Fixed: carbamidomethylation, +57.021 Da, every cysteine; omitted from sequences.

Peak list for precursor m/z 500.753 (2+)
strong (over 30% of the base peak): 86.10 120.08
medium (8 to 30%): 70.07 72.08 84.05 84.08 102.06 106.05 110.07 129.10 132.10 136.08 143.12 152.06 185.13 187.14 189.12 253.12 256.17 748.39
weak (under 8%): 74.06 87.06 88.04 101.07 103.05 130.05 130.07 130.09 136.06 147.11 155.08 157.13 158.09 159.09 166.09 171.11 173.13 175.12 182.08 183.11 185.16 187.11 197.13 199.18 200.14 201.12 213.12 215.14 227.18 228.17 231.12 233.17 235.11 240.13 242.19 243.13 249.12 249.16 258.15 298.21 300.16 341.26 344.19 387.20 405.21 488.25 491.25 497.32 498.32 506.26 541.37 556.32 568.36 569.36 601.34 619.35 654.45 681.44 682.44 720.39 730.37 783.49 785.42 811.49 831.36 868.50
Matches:
* KEFTLEFS, near certain
Elemental formula: C47H69N9O15 | Share of listed intensity explained: 57% | Backbone bonds with an ion: 6 of 7 | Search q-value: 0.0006 | Cleavage: one end was not made by the enzyme | Order taken from the database: K1-E2
Explained peaks: [(74.06, "T immonium"), (84.05, "E-H2O immonium"), (84.08, "K-NH3 immonium"), (86.10, "L/I immonium"), (88.04, "y1-H2O+"), (102.06, "E immonium"), (106.05, "y1+"), (120.08, "F immonium"), (187.14, "int. TL-CO"), (197.13, "int. TL-H2O"), (215.14, "int. TL"), (231.12, "int. FT-H2O"), (235.11, "y2-H2O+"), (240.13, "b2-H2O+"), (243.13, "int. LE"), (249.12, "int. FT"), (253.12, "y2+"), (258.15, "b2+"), (387.20, "b3-H2O+"), (405.21, "b3+"), (488.25, "b4-H2O+"), (491.25, "int. EFTL"), (506.26, "b4+"), (601.34, "b5-H2O+"), (619.35, "b5+"), (720.39, "a6+"), (730.37, "b6-H2O+"), (748.39, "b6+")]

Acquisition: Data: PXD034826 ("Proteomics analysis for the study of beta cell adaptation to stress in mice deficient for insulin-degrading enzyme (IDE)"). organism=Mus musculus. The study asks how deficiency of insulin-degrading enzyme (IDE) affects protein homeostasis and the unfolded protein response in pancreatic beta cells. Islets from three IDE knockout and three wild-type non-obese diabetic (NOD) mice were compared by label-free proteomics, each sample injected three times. Experimental condition: strain: NOD; material: pancreatic islets. Proteins were subjected to digestion with trypsin. Instrument | timsTOF. The peak lists were processed by MaxQuant, which moves fragments of known charge to their 1+ m/z.